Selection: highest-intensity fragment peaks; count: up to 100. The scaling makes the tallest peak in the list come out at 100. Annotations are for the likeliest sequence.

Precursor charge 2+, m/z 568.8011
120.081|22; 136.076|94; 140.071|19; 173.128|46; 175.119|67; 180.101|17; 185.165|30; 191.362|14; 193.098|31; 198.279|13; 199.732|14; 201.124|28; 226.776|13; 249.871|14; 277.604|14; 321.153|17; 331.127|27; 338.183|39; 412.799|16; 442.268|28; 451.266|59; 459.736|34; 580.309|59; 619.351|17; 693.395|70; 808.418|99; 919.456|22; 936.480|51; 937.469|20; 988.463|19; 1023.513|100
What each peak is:
* 1023.513 = y8
* 808.418 = y6
* 136.076 = imm. Y
* 693.395 = y5
* 175.119 = y1
* 451.266 = y3
* 580.309 = y4
* 936.480 = y7
* 173.128 = a2
* 338.183 = y2
* 459.736 = y7-H2O++
* 201.124 = b2
* 331.127 = internal SQD
* 919.456 = y7-NH3
* 321.153 = y2-NH3
What it could be:
1) ISQDLELYR	near certain, 99%
PTMs: none
Calculated mass: 1135.5873 Da
Share of listed intensity explained: 73%
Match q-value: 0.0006
Protein's organism: Salpingoeca rosetta

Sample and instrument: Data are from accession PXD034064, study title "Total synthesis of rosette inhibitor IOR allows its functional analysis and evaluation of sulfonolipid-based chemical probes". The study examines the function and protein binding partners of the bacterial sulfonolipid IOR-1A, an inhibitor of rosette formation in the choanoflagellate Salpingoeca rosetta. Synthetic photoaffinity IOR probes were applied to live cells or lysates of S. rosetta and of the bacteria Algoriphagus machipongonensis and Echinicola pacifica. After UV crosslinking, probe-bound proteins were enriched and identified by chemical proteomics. Protein digestion was performed with trypsin.